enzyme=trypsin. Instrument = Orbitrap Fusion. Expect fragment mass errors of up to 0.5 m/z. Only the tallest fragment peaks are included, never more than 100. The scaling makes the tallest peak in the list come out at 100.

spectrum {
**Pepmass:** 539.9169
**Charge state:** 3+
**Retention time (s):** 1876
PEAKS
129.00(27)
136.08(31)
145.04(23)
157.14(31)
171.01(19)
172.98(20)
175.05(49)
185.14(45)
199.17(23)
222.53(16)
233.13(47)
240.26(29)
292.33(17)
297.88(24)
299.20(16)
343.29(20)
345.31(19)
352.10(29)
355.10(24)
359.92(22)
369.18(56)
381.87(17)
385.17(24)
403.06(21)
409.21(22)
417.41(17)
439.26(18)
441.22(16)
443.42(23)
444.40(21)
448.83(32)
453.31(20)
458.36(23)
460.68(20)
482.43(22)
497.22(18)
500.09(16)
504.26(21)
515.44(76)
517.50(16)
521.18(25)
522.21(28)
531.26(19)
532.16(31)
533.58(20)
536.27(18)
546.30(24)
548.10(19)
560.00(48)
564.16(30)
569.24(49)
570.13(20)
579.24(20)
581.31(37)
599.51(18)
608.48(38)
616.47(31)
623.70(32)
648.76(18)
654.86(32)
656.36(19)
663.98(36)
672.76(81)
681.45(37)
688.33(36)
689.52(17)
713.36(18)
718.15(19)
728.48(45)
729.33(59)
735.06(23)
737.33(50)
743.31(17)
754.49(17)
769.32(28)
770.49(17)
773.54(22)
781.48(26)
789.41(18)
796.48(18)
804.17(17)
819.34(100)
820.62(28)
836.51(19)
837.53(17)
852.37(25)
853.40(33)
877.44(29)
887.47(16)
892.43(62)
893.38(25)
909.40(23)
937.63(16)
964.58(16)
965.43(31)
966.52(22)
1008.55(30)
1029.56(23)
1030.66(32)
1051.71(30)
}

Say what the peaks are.
175.05 = y1, 369.18 = y3, 185.14 = y3²⁺, 569.24 = y5, 729.33 = y6, 892.43 = y7, 515.44 = y8²⁺, 608.48 = y10²⁺, 672.76 = y11²⁺, 448.83 = y11³⁺, 737.33 = y12²⁺, 145.04 = b2, 403.06 = b4, 157.14 = y1-H2O, 136.08 = imm. Y, 570.13 = y5 isotope, 893.38 = y7 isotope

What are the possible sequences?
#1 GSEESVHYC[Carbamidomethyl]SIPPR, confident

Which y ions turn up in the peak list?
y1, y3, y5, y6, y7, y8, y10, y11 and y12.

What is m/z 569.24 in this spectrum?
The signal at m/z 569.24 is annotated y5: the last 5 residues (SIPPR), charge 1+.